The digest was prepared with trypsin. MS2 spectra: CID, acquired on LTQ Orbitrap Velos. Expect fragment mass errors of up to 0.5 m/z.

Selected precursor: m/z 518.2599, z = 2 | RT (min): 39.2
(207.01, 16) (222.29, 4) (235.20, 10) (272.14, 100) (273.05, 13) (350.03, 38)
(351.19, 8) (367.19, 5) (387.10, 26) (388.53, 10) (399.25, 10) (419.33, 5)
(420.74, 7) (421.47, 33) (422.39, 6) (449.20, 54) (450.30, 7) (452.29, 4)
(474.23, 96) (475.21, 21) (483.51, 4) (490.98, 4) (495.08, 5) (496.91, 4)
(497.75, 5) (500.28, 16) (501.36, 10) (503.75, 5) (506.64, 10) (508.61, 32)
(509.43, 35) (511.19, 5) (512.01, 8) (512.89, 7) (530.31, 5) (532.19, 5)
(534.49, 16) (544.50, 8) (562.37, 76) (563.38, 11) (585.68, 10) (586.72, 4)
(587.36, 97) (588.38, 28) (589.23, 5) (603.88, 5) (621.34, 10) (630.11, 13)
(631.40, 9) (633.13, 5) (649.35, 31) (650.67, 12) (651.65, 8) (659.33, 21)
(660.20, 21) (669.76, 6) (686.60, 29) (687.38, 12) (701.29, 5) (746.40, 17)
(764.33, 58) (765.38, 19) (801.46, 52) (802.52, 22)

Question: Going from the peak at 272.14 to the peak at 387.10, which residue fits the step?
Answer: For a gap of 114.96, the match is aspartate (D), with residue mass 115.03.

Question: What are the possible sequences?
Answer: AYDVLSDPR
Assignment confidence: 0.99

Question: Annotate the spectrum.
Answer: {"y2": 272.14, "y5": 587.36, "y4": 474.23, "b5": 562.37, "b7": 764.33, "b4": 449.20, "y7": 801.46, "b3": 350.03, "parent-H2O^2+": 509.43, "b6": 649.35, "y5 isotope": 588.38, "y3": 387.10, "y7 isotope": 802.52, "y4 isotope": 475.21, "b7 isotope": 765.38, "b7-H2O": 746.40, "a2": 207.01, "b5 isotope": 563.38, "a6": 621.34, "b2": 235.20, "b6-H2O": 631.40, "b3 isotope": 351.19, "b4 isotope": 450.30}

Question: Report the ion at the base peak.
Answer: The peak at m/z 272.14 is y2: the last 2 residues (PR), charge 1+.